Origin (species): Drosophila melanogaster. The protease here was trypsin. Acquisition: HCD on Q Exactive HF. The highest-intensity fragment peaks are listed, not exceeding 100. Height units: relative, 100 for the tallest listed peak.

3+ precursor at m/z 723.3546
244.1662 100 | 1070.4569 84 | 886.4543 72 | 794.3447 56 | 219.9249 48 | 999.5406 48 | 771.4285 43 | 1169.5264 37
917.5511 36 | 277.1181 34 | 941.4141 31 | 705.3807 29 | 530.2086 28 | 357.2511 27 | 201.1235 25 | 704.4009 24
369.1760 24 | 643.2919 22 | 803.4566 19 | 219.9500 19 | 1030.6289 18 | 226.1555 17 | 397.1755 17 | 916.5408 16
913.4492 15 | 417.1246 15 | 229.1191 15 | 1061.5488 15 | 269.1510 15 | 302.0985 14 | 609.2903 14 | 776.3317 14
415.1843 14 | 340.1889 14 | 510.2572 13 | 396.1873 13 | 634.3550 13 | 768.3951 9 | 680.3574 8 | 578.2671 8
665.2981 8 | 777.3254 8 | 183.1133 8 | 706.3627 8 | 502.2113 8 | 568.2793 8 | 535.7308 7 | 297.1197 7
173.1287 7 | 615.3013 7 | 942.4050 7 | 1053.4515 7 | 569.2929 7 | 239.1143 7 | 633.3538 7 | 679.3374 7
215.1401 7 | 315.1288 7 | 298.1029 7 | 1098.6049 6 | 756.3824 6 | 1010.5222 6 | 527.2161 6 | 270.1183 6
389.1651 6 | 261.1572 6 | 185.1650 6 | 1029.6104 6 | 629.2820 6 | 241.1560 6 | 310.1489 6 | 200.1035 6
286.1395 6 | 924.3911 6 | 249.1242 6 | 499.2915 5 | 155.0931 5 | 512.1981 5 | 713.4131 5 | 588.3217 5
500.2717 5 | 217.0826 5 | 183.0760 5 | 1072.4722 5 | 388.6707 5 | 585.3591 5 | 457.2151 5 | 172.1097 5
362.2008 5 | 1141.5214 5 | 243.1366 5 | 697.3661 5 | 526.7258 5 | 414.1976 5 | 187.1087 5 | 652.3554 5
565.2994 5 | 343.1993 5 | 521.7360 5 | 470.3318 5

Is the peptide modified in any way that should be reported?
Modifications to report: none.

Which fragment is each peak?
244.17 is y2, 1070.46 is b10, 886.45 is y8, 794.34 is b8, 999.54 is y9, 771.43 is y7, 1169.53 is b11, 277.12 is int. EF, 941.41 is b9, 357.25 is y3, 201.12 is int. EV-CO, 226.16 is y2-H2O, 417.12 is int. DGED, 229.12 is int. EV, 302.10 is int. DGE, 776.33 is b8-H2O, 415.18 is int. LDGE, 578.27 is b6, 665.30 is b7, 777.33 is b8-NH3, 535.73 is b10++, 239.11 is b2, 1098.60 is y10, 527.22 is b10-NH3++, 389.17 is b8-NH3++, 310.15 is b3, 286.14 is int. LDG, 924.39 is b9-NH3, 249.12 is int. EF-CO, 500.27 is y9++, 217.08 is int. SE, 388.67 is b8-H2O++, 585.36 is y5, 526.73 is b10-H2O++, 470.33 is y4

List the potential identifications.
THAGPNSEFEVLDGEDILPK
Match confidence: 99%